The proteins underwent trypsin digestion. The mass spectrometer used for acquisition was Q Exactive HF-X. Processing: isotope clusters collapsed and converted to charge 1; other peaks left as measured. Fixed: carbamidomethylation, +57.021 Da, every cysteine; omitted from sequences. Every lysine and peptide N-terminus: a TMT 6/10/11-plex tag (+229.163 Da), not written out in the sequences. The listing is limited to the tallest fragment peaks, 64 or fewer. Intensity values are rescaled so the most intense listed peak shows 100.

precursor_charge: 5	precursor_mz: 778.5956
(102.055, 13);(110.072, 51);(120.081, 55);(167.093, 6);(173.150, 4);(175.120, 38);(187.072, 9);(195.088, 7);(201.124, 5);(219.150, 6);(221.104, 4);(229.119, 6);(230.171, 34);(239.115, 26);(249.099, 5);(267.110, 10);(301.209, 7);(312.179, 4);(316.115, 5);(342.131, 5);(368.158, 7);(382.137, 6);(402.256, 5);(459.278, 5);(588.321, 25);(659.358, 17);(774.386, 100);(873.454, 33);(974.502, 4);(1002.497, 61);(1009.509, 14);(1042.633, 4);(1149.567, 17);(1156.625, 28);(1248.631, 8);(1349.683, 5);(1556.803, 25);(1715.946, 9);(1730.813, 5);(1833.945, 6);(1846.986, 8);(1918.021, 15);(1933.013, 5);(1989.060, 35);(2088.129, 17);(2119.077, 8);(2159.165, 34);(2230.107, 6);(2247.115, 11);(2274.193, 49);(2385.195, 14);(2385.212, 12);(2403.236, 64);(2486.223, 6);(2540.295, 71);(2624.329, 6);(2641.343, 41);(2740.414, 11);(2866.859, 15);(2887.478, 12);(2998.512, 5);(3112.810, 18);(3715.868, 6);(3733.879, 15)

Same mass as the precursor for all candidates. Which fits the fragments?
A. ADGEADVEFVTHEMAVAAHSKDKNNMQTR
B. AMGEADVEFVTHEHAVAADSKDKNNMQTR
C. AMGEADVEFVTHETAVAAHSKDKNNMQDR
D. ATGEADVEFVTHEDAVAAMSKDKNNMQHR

D = ATGEADVEFVTHEDAVAAMSKDKNNMQHR.

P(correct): 0.99
Peak assignments: 175.120 (y1), 312.179 (y2), 1156.625 (y7), 1715.946 (y10), 1846.986 (y11), 1918.021 (y12), 1989.060 (y13), 2088.129 (y14), 2159.165 (y15), 2274.193 (y16), 2403.236 (y17), 2540.295 (y18), 2641.343 (y19), 2740.414 (y20), 2887.478 (y21), 301.209 (b1), 402.256 (b2), 459.278 (b3), 588.321 (b4), 659.358 (b5), 774.386 (b6), 873.454 (b7), 1002.497 (b8), 1149.567 (b9), 1248.631 (b10), 1349.683 (b11), 1730.813 (b14), 2385.212 (y17-H2O), 2624.329 (y19-NH3), 2998.512 (y22-H2O), 974.502 (a8), 187.072 (internal-GE), 201.124 (internal-VT), 221.104 (internal-TH-H2O), 229.119 (internal-VE), 239.115 (internal-TH), 249.099 (internal-HE-H2O), 267.110 (internal-HE), 316.115 (internal-EAD), 368.158 (internal-THE), 382.137 (internal-HED), 102.055 (immonium E), 110.072 (immonium H), 120.081 (immonium F), 230.171 (cleaved tag)